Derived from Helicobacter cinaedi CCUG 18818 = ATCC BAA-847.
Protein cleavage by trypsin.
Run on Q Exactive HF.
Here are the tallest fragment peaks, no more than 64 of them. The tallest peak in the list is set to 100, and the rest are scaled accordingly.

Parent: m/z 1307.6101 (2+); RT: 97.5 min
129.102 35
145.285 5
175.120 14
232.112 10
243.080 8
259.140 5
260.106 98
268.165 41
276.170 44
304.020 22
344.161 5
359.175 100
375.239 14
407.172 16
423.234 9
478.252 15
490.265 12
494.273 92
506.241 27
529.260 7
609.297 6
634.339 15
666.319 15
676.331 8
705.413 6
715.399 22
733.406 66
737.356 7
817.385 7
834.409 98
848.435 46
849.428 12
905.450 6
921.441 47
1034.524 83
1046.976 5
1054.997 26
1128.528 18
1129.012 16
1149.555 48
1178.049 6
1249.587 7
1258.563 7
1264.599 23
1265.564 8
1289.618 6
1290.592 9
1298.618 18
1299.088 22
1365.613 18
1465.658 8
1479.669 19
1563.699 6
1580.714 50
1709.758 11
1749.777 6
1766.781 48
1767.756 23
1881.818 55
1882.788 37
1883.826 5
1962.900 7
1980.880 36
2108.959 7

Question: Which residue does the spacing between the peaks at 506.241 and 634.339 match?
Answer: Measured gap 128.098 versus residue mass 128.095: a match to lysine (K).

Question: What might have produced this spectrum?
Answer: VC[+57.0215]VFKVDGETNTDDLSPAGDAFTR
Estimated confidence: 0.99
Next best: none found

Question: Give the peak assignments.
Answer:
175.120: y1
232.112: a2
259.140: y2-NH3
260.106: b2
276.170: y2
359.175: b3
375.239: int. VFK
407.172: int. C[+57.0215]VF
423.234: y3
478.252: a4
490.265: int. FKVD
494.273: y4
506.241: b4
609.297: y5
634.339: b5
666.319: y6
705.413: a6
715.399: b6-H2O
733.406: b6
737.356: y7
817.385: y8-NH3
834.409: y8
848.435: b7
905.450: b8
921.441: y9
1034.524: y10
1054.997: y20^2+
1128.528: y21^2+
1149.555: y11
1178.049: y22^2+
1249.587: b11
1298.618: prec-H2O^2+
1299.088: prec-NH3^2+
1365.613: y13
1465.658: b13
1479.669: y14
1563.699: y15-NH3
1709.758: y16
1749.777: y17-NH3
1766.781: y17
1881.818: y18
1980.880: y19
2108.959: y20

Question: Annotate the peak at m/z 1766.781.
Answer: That peak, m/z 1766.781, is y17: the last 17 residues (GETNTDDLSPAGDAFTR), charge 1+.

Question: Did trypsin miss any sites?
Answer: 1, located after K5.